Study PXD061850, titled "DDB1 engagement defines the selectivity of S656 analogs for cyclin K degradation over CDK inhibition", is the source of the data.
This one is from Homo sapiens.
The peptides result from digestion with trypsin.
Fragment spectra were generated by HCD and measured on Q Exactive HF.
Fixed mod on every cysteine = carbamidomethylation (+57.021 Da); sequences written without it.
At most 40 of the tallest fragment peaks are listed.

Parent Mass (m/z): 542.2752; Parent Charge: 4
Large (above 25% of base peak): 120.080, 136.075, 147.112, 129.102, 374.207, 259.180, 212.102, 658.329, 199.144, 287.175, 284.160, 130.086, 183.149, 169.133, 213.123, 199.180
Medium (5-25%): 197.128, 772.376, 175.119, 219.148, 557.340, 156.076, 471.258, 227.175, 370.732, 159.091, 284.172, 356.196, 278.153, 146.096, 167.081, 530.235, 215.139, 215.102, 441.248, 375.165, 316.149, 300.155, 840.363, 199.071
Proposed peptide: [Delta:H(2)C(2)]-FLSPVVPNYDNVHPNYHK, low
Fragment annotation:
120.08: imm F
129.10: y1-H2O
130.09: y1-NH3
136.08: imm Y
146.10: a1
147.11: y1
169.13: PV-CO internal
197.13: PV internal
199.14: VV internal
212.10: PN internal
259.18: a2
284.16: SPV internal
284.17: y2
287.18: b2
356.20: b3-H2O
374.21: b3
375.17: PNY internal
471.26: b4
658.33: y5